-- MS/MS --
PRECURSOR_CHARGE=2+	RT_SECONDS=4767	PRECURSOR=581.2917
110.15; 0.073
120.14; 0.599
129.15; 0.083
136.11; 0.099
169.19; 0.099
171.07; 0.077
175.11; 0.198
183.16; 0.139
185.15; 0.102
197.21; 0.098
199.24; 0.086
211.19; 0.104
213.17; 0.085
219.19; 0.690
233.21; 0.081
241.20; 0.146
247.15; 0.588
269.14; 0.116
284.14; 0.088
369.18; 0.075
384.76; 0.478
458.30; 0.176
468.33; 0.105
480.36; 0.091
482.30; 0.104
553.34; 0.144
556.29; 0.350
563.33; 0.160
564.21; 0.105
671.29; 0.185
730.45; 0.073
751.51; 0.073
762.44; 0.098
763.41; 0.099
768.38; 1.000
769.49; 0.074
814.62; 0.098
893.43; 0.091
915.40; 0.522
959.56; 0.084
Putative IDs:
1. VFFPDAFYR, secure
Mods: none | Elemental formula: C59H76N12O13 | Cleavages seen: 5 of 8 | Stretches of unproven order: V1-F2, A6-Y8
Fragment assignments:
y1+: 175.11
y4+: 556.29
y5+: 671.29
y6+: 768.38
y6++: 384.76
y7+: 915.40
y7++: 458.30
b2+: 247.15
y6-NH3+: 751.51
a2+: 219.19
F immonium: 120.14
Y immonium: 136.11
y6+ isotope: 769.49

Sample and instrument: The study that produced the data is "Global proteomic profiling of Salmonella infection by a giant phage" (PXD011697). The sample material stems from Salmonella phage SPN3US. enzyme=trypsin. The instrument in this experiment was Orbitrap Fusion Lumos. Fragment m/z values are accurate only to about 0.5.